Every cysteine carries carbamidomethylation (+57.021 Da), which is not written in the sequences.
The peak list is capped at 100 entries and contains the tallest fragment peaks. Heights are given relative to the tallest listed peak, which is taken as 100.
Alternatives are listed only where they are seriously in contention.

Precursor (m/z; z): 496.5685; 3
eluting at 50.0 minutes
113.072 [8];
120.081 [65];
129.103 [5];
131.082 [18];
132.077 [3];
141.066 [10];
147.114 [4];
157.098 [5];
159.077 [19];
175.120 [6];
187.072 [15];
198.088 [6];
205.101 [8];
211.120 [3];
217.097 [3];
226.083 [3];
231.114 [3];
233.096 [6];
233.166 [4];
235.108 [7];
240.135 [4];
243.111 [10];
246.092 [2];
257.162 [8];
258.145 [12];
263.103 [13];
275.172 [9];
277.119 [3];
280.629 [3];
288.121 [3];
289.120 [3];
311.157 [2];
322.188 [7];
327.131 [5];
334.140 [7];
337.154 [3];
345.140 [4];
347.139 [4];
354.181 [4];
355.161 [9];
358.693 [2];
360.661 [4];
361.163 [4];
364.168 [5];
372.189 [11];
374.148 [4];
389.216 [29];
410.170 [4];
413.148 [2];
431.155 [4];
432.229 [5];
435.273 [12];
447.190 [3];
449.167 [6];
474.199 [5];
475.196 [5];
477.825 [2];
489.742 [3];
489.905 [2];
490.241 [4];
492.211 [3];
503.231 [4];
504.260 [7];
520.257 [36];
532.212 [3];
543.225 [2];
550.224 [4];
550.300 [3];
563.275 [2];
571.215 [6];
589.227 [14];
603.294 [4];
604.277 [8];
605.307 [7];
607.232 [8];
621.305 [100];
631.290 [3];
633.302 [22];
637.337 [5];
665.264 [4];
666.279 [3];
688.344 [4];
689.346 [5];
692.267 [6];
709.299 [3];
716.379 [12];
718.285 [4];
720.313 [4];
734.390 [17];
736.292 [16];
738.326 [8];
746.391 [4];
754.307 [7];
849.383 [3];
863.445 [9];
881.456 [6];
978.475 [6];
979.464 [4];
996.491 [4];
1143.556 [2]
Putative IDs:
* GTGEFDFLTMNQK, probability 99%
Molecular formula: C65H98N16O22S | Theoretical neutral mass: 1486.6762 Da | Precursor error: +5.0 ppm | Bonds covered: 10 of 12 | Protein's organism: Homo sapiens | Stretches of unproven order: G1-T2, G3-E4
What each peak is: y5 621.305; Imm-F 120.081; y4 520.257; y3 389.216; b2 159.077; a2 131.082; y6 734.390; b7-H2O 736.292; internal GE 187.072; b6-H2O 589.227; internal FD 263.103; y2-NH3 258.145; y6-H2O 716.379; y3-NH3 372.189; b2-H2O 141.066; internal NQ 243.111; y7-H2O 863.445; y2 275.172; y5-NH3 604.277; internal TM-CO 205.101; y2-H2O 257.162; internal FD-CO 235.108; b7 754.307; internal GEF 334.140; y8-H2O 978.475; b3-H2O 198.088; internal TM 233.096; internal GEFD 449.167; y7 881.456; b4-H2O 327.131; b5-H2O 474.199; y7-H2O^2 432.229; internal TMNQ 475.196; y1-H2O 129.103; y4-NH3 503.231; internal TMN 347.139; y8-NH3 979.464; b4 345.140; internal MNQ 374.148; y1 147.114; internal FDF 410.170; y8 996.491; y5-H2O 603.294; b5 492.211; y8-H2O^2 489.742; b8-H2O 849.383; internal TGE 288.121; internal EF 277.119; internal MN 246.092; y9 1143.556; y9-H2O^2 563.275; y5^2 311.157; y6-H2O^2 358.693

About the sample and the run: Biological source: Homo sapiens. The proteins had been digested by trypsin. Which fragmentation method? HCD.